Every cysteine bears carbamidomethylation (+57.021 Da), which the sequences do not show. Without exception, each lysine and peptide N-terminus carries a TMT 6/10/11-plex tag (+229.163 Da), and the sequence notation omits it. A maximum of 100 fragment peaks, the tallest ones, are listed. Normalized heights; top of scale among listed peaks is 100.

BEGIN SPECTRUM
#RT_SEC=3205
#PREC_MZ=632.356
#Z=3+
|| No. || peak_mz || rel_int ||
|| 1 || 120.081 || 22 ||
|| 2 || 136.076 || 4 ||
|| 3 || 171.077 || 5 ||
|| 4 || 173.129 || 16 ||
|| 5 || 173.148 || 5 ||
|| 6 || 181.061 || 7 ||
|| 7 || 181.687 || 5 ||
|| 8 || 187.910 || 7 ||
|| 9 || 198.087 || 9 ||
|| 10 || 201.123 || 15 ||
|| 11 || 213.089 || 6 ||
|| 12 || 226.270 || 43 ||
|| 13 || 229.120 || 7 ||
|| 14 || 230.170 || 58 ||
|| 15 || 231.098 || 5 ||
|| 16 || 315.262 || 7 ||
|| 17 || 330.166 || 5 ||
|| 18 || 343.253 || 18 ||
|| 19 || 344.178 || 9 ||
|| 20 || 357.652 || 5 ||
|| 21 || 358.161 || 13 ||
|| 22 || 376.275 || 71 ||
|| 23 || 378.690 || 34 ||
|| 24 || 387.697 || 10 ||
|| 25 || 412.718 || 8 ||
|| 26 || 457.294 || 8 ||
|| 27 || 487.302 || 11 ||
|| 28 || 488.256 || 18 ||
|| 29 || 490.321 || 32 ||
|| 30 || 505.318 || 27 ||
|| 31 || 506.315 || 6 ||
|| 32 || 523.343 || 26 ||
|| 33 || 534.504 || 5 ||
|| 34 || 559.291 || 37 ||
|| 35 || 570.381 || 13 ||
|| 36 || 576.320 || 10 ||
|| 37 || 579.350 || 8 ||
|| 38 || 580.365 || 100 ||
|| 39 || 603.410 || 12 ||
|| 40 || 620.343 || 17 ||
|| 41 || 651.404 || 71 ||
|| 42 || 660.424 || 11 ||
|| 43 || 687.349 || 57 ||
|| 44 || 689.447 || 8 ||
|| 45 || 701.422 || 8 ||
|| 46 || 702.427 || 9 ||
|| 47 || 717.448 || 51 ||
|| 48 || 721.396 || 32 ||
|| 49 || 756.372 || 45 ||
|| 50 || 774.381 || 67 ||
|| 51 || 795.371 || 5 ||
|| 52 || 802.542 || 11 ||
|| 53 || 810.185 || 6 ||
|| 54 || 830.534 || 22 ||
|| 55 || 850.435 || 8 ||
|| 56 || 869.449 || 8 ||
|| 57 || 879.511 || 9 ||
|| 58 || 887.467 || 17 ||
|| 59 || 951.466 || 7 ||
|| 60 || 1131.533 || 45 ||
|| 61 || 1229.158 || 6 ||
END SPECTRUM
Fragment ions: 376.275 is y1+ | 505.318 is y2+ | 620.343 is y3+ | 721.396 is y4+ | 850.435 is y5+ | 343.253 is b1+ | 490.321 is b2+ | 603.410 is b3+ | 660.424 is b4+ | 717.448 is b5+ | 830.534 is b6+ | 487.302 is y2-H2O+ | 315.262 is a1+ | 802.542 is a6+ | 120.081 is F immonium | 230.170 is whole tag
Peptide call: LFIGGLNTETN[Deamidated]EK
Reliability: very strong, 99%
PTMs: deamidation on N11
Chemical formula: C79[13C]8H141N17[15N]2O27
Monoisotopic mass: 1894.0453 Da
Bond coverage: 11 of 12
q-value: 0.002
Neutral mass: 1894.046 Da

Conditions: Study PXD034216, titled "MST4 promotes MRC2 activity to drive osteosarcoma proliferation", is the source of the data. The sample material stems from Homo sapiens. Sample details: strain: SaOS-2; material: osteosarcoma cells; tmt mix: MST4 overexpression and empty vector control, three replicates each. Protease used: trypsin. The measurements used Orbitrap Fusion as the mass spectrometer and HCD for fragmentation.